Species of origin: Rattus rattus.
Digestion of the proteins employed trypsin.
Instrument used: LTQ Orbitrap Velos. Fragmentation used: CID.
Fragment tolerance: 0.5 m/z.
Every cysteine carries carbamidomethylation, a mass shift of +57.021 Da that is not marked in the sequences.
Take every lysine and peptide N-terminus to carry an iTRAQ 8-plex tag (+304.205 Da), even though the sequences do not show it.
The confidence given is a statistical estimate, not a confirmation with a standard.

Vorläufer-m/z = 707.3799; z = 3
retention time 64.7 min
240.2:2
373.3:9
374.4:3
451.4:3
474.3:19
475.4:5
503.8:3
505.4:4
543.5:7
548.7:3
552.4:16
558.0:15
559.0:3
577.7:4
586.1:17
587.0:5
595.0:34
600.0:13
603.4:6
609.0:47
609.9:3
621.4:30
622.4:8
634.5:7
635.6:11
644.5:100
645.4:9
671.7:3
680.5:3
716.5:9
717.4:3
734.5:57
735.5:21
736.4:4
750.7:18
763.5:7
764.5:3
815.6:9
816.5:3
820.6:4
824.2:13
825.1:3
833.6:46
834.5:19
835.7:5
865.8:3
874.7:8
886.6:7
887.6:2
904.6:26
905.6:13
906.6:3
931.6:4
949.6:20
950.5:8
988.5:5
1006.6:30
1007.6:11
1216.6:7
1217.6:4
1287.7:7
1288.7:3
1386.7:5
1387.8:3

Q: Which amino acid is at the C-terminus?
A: R = arginine.

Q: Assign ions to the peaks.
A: 373.3 is y3, 474.3 is y4, 621.4 is y5, 734.5 is y6, 833.6 is y7, 904.6 is y8, 558.0 is y10^2, 505.4 is b2, 634.5 is b3, 763.5 is b4, 820.6 is b5, 949.6 is b6, 1006.6 is b7, 552.4 is b8^2, 1216.6 is b9, 609.0 is b9^2, 1287.7 is b10, 644.5 is b10^2, 1386.7 is b11, 750.7 is b12^2, 824.2 is b13^2, 874.7 is b14^2, 603.4 is y5-H2O, 716.5 is y6-H2O, 886.6 is y8-H2O, 931.6 is b6-H2O, 988.5 is b7-H2O, 543.5 is b8-H2O^2, 600.0 is b9-H2O^2, 635.6 is b10-H2O^2, 374.4 is y3+i, 475.4 is y4+i, 622.4 is y5+i, 735.5 is y6+i, 764.5 is b4+i, 834.5 is y7+i, 887.6 is y8-H2O+i, 905.6 is y8+i, 950.5 is b6+i, 1007.6 is b7+i, 1217.6 is b9+i, 1288.7 is b10+i, 1387.8 is b11+i

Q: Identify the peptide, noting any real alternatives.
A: SLEEGEGPIAVIM[Oxidation]TPTR, secure, 99%